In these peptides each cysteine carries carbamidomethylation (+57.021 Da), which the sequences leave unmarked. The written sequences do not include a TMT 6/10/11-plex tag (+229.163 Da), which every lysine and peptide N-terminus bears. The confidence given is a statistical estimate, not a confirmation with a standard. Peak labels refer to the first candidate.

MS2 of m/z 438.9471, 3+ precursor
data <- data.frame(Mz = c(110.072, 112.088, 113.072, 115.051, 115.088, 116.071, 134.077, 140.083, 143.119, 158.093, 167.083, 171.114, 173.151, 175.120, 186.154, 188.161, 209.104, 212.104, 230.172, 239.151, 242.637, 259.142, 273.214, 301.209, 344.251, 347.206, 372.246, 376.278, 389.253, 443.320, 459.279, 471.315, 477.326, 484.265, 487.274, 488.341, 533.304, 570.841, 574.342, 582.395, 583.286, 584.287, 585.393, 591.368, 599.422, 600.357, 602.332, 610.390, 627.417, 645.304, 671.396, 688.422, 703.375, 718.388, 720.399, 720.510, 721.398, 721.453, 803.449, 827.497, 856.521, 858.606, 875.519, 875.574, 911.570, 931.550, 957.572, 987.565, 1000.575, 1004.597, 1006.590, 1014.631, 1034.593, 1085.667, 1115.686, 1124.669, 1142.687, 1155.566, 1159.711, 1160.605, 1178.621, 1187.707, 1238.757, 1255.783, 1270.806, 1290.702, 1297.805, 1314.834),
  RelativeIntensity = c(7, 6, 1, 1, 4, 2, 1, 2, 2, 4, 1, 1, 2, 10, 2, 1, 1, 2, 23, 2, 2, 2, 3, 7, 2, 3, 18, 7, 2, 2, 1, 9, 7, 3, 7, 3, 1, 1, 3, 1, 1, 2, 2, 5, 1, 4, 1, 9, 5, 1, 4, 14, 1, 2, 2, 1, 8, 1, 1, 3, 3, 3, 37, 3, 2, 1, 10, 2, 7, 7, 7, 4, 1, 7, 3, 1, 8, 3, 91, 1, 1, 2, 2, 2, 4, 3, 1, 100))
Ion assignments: 376.28 [y1 +K], 477.33 [y2 +T], 591.37 [y3 +N], 688.42 [y4 +P], 1014.63 [y7 +AVR], 301.21 [b1 +A], 372.25 [b2 +A], 471.32 [b3 +V], 627.42 [b4 +R], 574.34 [y3-NH3], 671.40 [y4-NH3], 827.50 [y5-NH3], 610.39 [b4-NH3], 273.21 [a1], 344.25 [a2], 443.32 [a3], 599.42 [a4], 1314.83 [p], 112.09 [Imm-R-NH3], 230.17 [whole tag]
Proposed peptide: AAVRPNTK
P(correct): 0.99
Modifications: only the fixed ones
Error: +0.7 ppm
Matched intensity: 42%
Cleavages seen: 7 of 7

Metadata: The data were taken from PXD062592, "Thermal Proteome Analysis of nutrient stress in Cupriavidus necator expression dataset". Taxon: Cupriavidus necator H16. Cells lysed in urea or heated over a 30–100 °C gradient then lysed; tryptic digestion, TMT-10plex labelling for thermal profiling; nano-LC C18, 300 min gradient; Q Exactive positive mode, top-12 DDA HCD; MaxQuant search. Sample details: strain: H16; material: cells. Protein cleavage by trypsin. Data were collected on Q Exactive. Fragment peaks have been charge-reduced to 1+ wherever their charge could be determined.